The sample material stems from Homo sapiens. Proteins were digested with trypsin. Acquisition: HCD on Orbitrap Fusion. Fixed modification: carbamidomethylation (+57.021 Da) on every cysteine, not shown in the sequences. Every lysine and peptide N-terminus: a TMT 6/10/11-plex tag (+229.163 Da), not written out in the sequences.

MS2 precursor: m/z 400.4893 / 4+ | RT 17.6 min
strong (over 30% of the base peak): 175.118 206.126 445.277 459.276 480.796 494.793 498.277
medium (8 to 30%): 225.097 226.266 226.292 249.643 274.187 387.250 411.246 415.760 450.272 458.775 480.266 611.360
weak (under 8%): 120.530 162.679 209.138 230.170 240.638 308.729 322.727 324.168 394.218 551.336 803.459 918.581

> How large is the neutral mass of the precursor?
Neutral mass: 1597.928 Da; formula: (m/z − 1.00728) × 4.

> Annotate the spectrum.
175.118 y1 +R; 274.187 y2 +V; 411.246 y3 +H; 206.126 y3++; 498.277 y4 +S; 249.643 y4++; 611.360 y5 +L; 322.727 b2++ +GK; 387.250 b3++ +E; 415.760 b4++ +G; 459.276 b5++ +S; 494.793 b6++ +A; 551.336 b7++ +L; 394.218 y3-NH3; 480.266 y4-H2O; 240.638 y4-H2O++; 450.272 b5-H2O++; 225.097 SH internal; 324.168 SHV internal; 230.170 intact tag

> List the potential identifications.
GKEGSALSHVR (confident)

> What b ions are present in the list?
b2, b3, b4, b5, b6 and b7.

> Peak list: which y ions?
y1, y2, y3, y4 and y5.